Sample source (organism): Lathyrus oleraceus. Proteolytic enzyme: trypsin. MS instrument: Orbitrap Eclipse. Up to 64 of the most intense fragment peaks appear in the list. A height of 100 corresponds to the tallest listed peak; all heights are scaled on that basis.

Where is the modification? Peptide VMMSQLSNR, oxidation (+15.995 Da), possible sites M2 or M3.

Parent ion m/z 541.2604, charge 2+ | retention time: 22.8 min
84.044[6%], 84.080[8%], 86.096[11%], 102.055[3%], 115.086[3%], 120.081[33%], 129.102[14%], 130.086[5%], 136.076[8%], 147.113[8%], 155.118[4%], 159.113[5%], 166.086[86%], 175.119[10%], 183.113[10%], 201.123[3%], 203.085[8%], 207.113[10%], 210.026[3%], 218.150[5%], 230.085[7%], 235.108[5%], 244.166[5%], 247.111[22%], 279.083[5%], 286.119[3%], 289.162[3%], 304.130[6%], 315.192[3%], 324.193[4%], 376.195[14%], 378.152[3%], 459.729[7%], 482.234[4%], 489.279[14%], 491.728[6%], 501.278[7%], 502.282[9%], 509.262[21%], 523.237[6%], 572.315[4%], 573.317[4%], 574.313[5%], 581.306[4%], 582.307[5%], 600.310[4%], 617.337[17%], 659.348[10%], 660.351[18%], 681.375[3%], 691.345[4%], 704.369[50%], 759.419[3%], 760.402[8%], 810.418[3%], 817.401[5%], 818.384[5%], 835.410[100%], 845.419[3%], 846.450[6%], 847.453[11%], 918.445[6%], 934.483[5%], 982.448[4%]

Compatible with b2 at 247.111 and y7 at 835.410: M2. Not compatible: M3. The modification sits at M2, so the peptide is VM[+15.9949]MSQLSNR.

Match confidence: firm, 99%
Peaks accounted for: 175.12 y1, 289.16 y2, 376.20 y3, 489.28 y4, 617.34 y5, 704.37 y6, 835.41 y7, 982.45 y8, 491.73 y8^2+, 247.11 b2, 378.15 b3, 600.31 y5-17, 817.40 y7-18, 818.38 y7-17, 918.45 y8-64, 459.73 y8-64^2+, 183.11 b2-64, 509.26 p-64^2+, 84.04 immonium Q-17, 86.10 immonium L/I